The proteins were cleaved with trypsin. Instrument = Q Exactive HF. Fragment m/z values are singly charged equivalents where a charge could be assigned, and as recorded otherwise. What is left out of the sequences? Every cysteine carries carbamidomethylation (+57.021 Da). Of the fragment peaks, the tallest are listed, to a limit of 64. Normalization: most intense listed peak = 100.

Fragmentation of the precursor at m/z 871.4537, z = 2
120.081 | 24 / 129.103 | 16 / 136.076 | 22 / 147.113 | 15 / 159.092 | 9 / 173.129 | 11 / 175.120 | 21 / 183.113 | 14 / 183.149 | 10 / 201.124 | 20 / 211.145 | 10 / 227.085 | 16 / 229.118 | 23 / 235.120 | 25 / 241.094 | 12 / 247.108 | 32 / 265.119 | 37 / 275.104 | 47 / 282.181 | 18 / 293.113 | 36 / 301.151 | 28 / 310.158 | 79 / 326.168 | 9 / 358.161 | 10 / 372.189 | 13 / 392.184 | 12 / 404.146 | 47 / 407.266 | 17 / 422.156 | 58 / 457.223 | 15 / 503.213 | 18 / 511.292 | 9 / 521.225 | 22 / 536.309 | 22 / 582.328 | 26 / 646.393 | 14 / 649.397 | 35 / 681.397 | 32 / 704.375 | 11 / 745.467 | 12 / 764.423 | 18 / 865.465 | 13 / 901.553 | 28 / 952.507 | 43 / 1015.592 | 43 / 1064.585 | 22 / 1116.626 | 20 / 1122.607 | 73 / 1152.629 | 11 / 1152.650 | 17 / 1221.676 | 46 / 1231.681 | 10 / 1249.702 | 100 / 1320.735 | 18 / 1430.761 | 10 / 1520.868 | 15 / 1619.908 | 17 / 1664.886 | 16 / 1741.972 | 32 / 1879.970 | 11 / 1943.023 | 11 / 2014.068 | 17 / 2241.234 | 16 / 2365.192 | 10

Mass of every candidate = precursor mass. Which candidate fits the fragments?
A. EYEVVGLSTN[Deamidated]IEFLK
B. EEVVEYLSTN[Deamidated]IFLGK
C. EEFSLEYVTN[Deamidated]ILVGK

Option A: EYEVVGLSTN[Deamidated]IEFLK.

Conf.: near certain
Fragment assignments: 120.081: immonium F; 129.103: y1-H2O; 136.076: immonium Y; 147.113: y1; 173.129: internal LS-CO; 183.113: internal LS-H2O; 201.124: internal LS; 229.118: internal EV; 265.119: a2; 275.104: b2-H2O; 293.113: b2; 358.161: internal N[Deamidated]IE; 392.184: internal YEV; 404.146: b3-H2O; 407.266: y3; 422.156: b3; 503.213: b4-H2O; 521.225: b4; 536.309: y4; 649.397: y5; 764.423: y6; 865.465: y7; 952.507: y8; 1122.607: y10; 1221.676: y11; 1320.735: y12